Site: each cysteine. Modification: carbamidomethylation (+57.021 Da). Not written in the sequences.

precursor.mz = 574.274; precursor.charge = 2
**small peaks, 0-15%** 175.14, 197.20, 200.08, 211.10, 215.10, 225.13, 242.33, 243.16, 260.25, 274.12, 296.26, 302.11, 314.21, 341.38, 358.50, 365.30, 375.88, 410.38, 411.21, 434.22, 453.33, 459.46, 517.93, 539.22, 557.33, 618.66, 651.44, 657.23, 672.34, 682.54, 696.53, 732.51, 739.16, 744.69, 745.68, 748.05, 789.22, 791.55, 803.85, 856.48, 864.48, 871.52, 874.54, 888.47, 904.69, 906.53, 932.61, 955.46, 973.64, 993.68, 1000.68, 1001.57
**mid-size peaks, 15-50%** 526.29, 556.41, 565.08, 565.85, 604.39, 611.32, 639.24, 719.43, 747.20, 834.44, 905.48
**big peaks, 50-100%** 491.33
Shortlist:
  ELADDIGCVR (confidence 0.99)
Mods: only the fixed ones
Theoretical neutral mass: 1146.5339 Da
Intensity explained: 59%
Cleavages seen: 8 of 9
Protein match: Uracil-DNA glycosylase (ung, A6QEN4)
Residues: 90-99
Taxon: Staphylococcus aureus
Measured neutral mass: 1146.533 Da
Order not shown by the fragments: E1-L2
Annotation: y4 491.33, precursor-H2O(2+) 565.08, b5-H2O 526.29, y8 905.48, y5 604.39, y6 719.43, y7 834.44, y8 isotope 906.53, b6 657.23, y3 434.22, b8 874.54, b4-H2O 411.21, y2 274.12, y8(2+) 453.33, y9-NH3 1001.57, b2 243.16, y8-NH3 888.47, b3 314.21, b8-H2O 856.48, b9 973.64, b9-H2O 955.46, y1 175.14, b3-H2O 296.26, b2-H2O 225.13

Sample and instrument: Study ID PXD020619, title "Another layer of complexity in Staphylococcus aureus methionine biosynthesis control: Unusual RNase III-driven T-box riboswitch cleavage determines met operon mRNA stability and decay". In terms of species, the sample is from Staphylococcus aureus subsp. aureus str. Newman. Proteins were proteolysed with trypsin. Fragment m/z values are accurate only to about 0.5.